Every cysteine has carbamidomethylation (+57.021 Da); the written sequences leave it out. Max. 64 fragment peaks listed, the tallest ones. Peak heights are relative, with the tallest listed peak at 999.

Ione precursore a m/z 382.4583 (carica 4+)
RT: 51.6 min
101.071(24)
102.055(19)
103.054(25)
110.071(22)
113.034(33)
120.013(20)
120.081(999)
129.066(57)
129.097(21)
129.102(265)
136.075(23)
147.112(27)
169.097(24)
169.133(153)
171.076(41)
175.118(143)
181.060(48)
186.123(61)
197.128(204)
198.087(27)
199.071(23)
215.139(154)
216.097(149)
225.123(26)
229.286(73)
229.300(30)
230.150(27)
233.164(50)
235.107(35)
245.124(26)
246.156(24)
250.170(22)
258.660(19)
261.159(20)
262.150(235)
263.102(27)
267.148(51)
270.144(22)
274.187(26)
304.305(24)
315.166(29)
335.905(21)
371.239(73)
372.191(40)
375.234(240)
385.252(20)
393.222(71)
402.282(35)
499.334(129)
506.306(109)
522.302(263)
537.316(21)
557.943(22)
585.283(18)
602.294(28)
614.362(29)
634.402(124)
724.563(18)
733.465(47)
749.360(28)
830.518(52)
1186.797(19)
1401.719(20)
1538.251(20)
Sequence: QNTKFFFDPVRK (0.90)
Precursor error: -0.0 ppm | Share of listed intensity explained: 34% | Cleavages seen: 4 of 11 | From protein: Lymphoid-specific helicase (HELLS, Q9NRZ9) | Residues: 193-204 | Organism: Homo sapiens | Order not shown by the fragments: Q1-F7, V10-R11
Peak assignments: 147.112: y(1) | 402.282: y(3) | 499.334: y(4) | 250.170: y(4)(2+) | 614.362: y(5) | 129.102: y(1)-18 | 385.252: y(3)-17 | 602.294: b(5)-17 | 749.360: b(6)-17 | 101.071: a(1) | 120.081: immonium F

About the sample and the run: The sample comes from Homo sapiens. Sample conditions: strain: HEK293T; material: cells, streptavidin pull-down of biotinylated proteins; treatment: biotin; dose: 500 µM biotin; time: 3 h biotin labelling; medium: DMEM with 10% fetal bovine serum. Proteins were cut into peptides with trypsin. Data were collected with HCD fragmentation on LTQ Orbitrap Velos.